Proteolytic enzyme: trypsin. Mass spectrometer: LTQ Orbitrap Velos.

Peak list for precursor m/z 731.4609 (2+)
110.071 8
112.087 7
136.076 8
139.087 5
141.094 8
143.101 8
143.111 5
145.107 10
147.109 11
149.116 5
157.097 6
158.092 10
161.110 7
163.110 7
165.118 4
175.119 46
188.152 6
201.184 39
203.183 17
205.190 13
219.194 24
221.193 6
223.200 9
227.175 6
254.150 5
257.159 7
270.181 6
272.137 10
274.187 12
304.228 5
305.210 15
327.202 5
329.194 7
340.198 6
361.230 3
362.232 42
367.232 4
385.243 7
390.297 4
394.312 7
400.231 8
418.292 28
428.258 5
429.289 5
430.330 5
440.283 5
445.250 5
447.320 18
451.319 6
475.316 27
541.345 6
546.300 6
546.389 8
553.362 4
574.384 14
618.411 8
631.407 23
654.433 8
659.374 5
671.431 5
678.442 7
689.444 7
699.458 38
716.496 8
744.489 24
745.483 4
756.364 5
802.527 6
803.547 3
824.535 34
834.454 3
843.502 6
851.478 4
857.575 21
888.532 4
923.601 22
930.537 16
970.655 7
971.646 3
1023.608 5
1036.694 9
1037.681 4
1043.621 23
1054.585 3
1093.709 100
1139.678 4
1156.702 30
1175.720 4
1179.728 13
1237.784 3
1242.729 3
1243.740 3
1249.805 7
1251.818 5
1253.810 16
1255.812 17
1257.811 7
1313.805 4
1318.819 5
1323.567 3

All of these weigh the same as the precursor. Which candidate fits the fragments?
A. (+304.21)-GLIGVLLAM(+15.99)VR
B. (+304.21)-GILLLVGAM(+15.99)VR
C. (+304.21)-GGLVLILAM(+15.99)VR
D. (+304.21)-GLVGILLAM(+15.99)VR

(D)

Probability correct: 0.99
Identified fragments:
- imm. R-NH3, 112.087
- y1-NH3, 158.092
- y1, 175.119
- y2-NH3, 257.159
- internal LVG, 270.181
- y2, 274.187
- whole tag, 305.210
- b1, 362.232
- y4-CH4SO, 428.258
- internal LLAM(+15.99), 445.250
- a2, 447.320
- b2, 475.316
- y5-CH4SO, 541.345
- a3, 546.389
- b3, 574.384
- b4, 631.407
- precursor-CH4SO(2+), 699.458
- a5, 716.496
- b5, 744.489
- y8-CH4SO, 824.535
- b6, 857.575
- y8, 888.532
- y9-CH4SO, 923.601
- b7, 970.655